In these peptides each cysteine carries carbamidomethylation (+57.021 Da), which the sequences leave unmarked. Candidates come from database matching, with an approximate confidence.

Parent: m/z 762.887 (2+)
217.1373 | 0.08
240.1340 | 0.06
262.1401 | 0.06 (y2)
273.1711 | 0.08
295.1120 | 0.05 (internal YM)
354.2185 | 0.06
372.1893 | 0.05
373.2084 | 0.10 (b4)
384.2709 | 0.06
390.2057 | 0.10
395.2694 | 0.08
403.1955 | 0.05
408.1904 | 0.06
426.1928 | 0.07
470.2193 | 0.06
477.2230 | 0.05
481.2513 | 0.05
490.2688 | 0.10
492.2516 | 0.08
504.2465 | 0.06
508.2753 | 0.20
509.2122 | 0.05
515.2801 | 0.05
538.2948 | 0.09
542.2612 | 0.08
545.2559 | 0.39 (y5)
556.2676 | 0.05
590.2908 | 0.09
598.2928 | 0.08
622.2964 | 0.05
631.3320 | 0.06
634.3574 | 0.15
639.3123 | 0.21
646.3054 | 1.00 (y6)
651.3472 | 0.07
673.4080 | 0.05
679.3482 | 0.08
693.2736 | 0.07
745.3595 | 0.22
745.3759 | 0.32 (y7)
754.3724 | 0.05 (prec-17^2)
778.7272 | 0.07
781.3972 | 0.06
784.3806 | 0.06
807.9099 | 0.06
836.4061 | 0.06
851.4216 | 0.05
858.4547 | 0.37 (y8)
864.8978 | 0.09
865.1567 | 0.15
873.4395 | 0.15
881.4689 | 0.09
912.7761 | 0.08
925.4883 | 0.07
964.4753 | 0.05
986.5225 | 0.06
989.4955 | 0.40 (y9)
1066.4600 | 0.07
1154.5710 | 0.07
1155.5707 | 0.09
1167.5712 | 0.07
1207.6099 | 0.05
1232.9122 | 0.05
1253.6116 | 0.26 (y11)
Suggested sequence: TGITYMLVTPADDK (confident, 99%)
PTMs: none; Formula: C67H109N15O23S; Calculated monoisotopic mass: 1523.7541 Da; Intensity explained: 41%; Cleavages seen: 8 of 13; Taxon: Caulobacter vibrioides; Observed mass: 1523.759 Da; Order not fixed by the main ion series: T1-I3, P10-D12, D13-K14

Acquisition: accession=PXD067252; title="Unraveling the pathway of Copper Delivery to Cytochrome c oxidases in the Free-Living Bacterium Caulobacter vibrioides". Organism(s): Caulobacter vibrioides NA1000. Experimental condition: strain: NA1000; material: whole cells. Digestion protease: trypsin. Acquired on timsTOF Pro.